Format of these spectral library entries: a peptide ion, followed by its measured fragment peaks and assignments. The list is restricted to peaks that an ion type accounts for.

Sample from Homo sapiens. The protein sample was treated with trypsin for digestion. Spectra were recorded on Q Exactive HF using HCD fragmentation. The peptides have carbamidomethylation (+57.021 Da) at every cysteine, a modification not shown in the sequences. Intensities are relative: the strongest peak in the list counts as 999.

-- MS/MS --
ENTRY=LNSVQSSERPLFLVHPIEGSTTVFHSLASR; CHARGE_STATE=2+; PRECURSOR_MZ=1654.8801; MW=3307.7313
533.305   18 (y5)
670.360   21 (y6)
817.433   19 (y7)
916.495   13 (y8)
1001.495   61 (b9)
1017.562   12 (y9)
1224.157   15 (y22-NH3^2+)
1232.672   137 (y22^2+)
1262.647   227 (y12)
1340.704   19 (y24^2+)
1384.204   13 (y25^2+)
1388.736   21 (b25^2+)
1391.694   12 (y13)
1488.782   12 (b27^2+)
1524.299   20 (b28^2+)
1541.299   18 (y28^2+)
1553.827   12 (b14-NH3)
1558.804   19 (b29-H2O^2+)
1567.817   24 (b29^2+)
1570.852   35 (b14)
1584.793   18 (y15-NH3)
1589.816   14 (y29-NH3^2+)
1601.824   93 (y15)
1645.860   353 (p-H2O^2+)
1646.357   999 (p-NH3^2+)
1690.895   21 (b15-NH3)
1707.912   73 (b15)
1738.881   45 (y16)
1837.934   14 (y17)
1918.018   12 (b17)
1951.053   18 (y18)
2047.097   171 (b18)
2308.255   61 (y21)
2639.381   14 (b24)
3117.657   11 (b29-NH3)
Est. probability: 0.99

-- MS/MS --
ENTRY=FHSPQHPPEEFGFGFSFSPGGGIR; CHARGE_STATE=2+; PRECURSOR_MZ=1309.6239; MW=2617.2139
226.119   15 (int PQ)
285.135   69 (b2)
363.179   71 (int PQH)
372.168   94 (b3)
450.211   55 (int HSPQ)
539.295   16 (y6-NH3)
556.322   50 (y6)
579.265   15 (b5-H2O)
597.278   70 (b5)
643.349   31 (y7)
706.342   163 (a6)
716.326   111 (b6-H2O)
734.337   371 (b6)
790.419   15 (y8)
831.395   23 (b7)
877.459   31 (y9)
942.951   196 (y18^2+)
1002.479   21 (y19-H2O^2+)
1011.482   60 (y19^2+)
1057.492   25 (b9)
1081.536   36 (y11)
1124.044   224 (y21^2+)
1158.553   28 (y22-H2O^2+)
1167.562   154 (y22^2+)
1186.529   30 (b10)
1228.606   19 (y12)
1236.083   25 (y23^2+)
1285.636   38 (y13)
1300.611   93 (p-H2O^2+)
1301.117   187 (p-NH3^2+)
1333.612   21 (b11)
1432.712   62 (y14)
1561.748   50 (y15)
1690.812   28 (y16)
1787.853   125 (y17)
1866.911   33 (y18-H2O)
1867.891   46 (y18-NH3)
1884.910   999 (y18)
2021.957   63 (y19)
2044.923   15 (b18-H2O)
2062.900   15 (b18)
Est. probability: 0.99

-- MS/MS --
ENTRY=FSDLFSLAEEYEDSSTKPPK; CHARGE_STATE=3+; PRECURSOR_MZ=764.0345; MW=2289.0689
207.113   497 (a2)
235.107   211 (b2)
244.167   222 (y2)
332.123   293 (b3-H2O)
341.220   999 (y3)
350.135   567 (b3)
435.224   256 (a4)
463.219   174 (b4)
705.328   178 (y12^2+)
740.849   245 (y13^2+)
744.425   205 (y7)
840.900   207 (y15^2+)
841.428   330 (y8-H2O)
914.442   354 (y16^2+)
971.475   207 (y9-NH3)
972.484   222 (y9-NH3 isotope)
988.502   383 (y9)
1028.507   187 (y18^2+)
1072.503   151 (b19^2+)
1151.561   480 (y10)
1280.611   250 (y11)
1281.610   277 (y11 isotope)
1409.643   310 (y12)
1480.683   344 (y13)
1481.679   351 (y13 isotope)
Est. probability: 0.99

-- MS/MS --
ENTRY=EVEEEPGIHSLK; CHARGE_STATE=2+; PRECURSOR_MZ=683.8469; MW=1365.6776
102.055   259 (a1)
110.072   118 (immonium H)
129.102   206 (y1-H2O)
130.086   61 (y1-NH3)
147.113   145 (y1)
201.124   582 (a2)
211.108   233 (b2-H2O)
225.098   39 (int HS)
229.118   200 (b2)
231.097   43 (int EE-CO)
241.082   199 (int EE-H2O)
259.093   313 (int EE)
340.151   171 (b3-H2O)
347.228   114 (y3)
358.162   95 (b3)
370.125   86 (int EEE-H2O)
376.228   98 (y7^2+)
388.135   90 (int EEE)
405.226   55 (int PGIH)
431.741   39 (y8-H2O^2+)
466.278   39 (y4-H2O)
469.194   73 (b4-H2O)
484.289   213 (y4)
487.201   54 (b4)
492.257   41 (int PGIHS)
560.786   85 (y10-H2O^2+)
605.340   67 (int PGIHSL)
674.842   76 (p-H2O^2+)
675.346   87 (p-H2O^2+ isotope)
733.445   78 (y7-H2O)
751.447   999 (y7)
862.478   86 (y8-H2O)
863.468   39 (y8-NH3)
880.491   144 (y8)
991.518   51 (y9-H2O)
992.499   50 (y9-NH3)
1009.532   175 (y9)
1120.569   72 (y10-H2O)
1138.575   269 (y10)
Est. probability: 0.99

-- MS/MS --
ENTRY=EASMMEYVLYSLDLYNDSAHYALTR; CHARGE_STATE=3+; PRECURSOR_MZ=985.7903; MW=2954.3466
270.109   272 (b3-H2O)
276.166   220 (y2)
288.119   379 (b3)
392.182   233 (int EYV)
401.151   224 (b4-H2O)
460.286   342 (y4)
623.358   244 (y5)
661.232   252 (b6-H2O)
760.403   443 (y6)
831.441   262 (y7)
869.914   264 (y15^2+)
870.423   424 (y15^2+ isotope)
918.477   452 (y8)
951.462   472 (y16^2+)
1007.995   451 (y17^2+)
1033.517   428 (y9)
1130.547   225 (y19-NH3^2+)
1147.554   743 (y10)
1148.553   747 (y10 isotope)
1310.614   999 (y11)
1423.690   476 (y12)
1538.725   543 (y13)
1651.803   259 (y14)
1901.900   224 (y16)
Est. probability: 0.99

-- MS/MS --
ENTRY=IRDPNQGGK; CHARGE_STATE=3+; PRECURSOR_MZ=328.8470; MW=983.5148
70.066   999 (immonium P)
74.061   88 (y1^2+)
84.045   107 (immonium Q-NH3)
84.081   504 (immonium K-NH3)
86.097   420 (immonium L/I)
87.056   47 (immonium N)
88.040   48 (immonium D)
101.071   64 (immonium Q)
112.087   63 (immonium R-NH3)
127.086   36 (b2-NH3^2+)
129.103   349 (y1-H2O)
130.086   64 (y1-NH3)
131.081   33 (y3^2+)
147.113   110 (y1)
204.134   65 (y2)
253.165   52 (b2-NH3)
261.156   69 (y3)
372.187   72 (y4-NH3)
385.219   133 (b3)
482.267   34 (b4)
596.316   44 (b5)
Est. probability: 0.99